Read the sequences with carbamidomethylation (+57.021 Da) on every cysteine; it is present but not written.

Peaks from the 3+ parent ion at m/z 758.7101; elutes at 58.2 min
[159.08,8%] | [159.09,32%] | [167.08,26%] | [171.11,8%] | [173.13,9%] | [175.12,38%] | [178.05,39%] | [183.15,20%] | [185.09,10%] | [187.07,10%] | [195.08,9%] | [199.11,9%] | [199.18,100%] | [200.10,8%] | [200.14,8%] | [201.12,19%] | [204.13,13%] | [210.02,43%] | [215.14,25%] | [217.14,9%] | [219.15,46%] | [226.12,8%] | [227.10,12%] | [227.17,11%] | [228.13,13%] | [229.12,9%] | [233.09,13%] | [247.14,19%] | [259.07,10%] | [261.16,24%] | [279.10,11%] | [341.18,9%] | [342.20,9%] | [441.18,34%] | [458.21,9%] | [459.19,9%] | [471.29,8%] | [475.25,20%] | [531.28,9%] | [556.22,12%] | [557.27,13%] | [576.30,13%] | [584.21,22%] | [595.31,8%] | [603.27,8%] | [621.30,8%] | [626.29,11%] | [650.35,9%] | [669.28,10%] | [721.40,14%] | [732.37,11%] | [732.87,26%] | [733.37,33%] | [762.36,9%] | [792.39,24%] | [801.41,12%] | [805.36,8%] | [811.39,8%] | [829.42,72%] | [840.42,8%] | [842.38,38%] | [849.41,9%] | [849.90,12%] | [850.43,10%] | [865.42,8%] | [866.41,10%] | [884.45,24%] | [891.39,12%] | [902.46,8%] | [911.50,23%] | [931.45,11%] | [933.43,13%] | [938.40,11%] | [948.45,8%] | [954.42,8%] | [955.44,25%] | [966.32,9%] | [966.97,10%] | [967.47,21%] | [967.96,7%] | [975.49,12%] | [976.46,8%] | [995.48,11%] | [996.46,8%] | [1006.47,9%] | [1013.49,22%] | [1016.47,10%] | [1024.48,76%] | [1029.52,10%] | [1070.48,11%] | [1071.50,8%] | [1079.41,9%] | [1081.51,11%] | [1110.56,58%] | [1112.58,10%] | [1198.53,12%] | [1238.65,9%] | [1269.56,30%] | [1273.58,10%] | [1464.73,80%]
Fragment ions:
175.12	y1 +R
721.40	y6
884.45	y7 +Y
1110.56	y9 +PE
1238.65	y10 +K
1464.73	y12 +PE
732.87	y12(2+)
801.41	y13(2+) +H
931.45	y15(2+) +ME
966.97	y16(2+) +A
1024.48	y17(2+) +D
227.17	b2 +LI
342.20	b3 +D
995.48	y8-H2O
996.46	y8-NH3
792.39	y13-H2O(2+)
199.18	a2
733.37	y12(2+)+i
967.47	y16(2+)+i
Leading candidate: LIDAMEHPEKPEYANFTIR, probability 0.99
Modified residues: none | Elemental formula: C102H156N26O31S | Mass error: -2.9 ppm | Cleavages seen: 10 of 18

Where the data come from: The digest was prepared with trypsin. Which instrument? Q Exactive HF.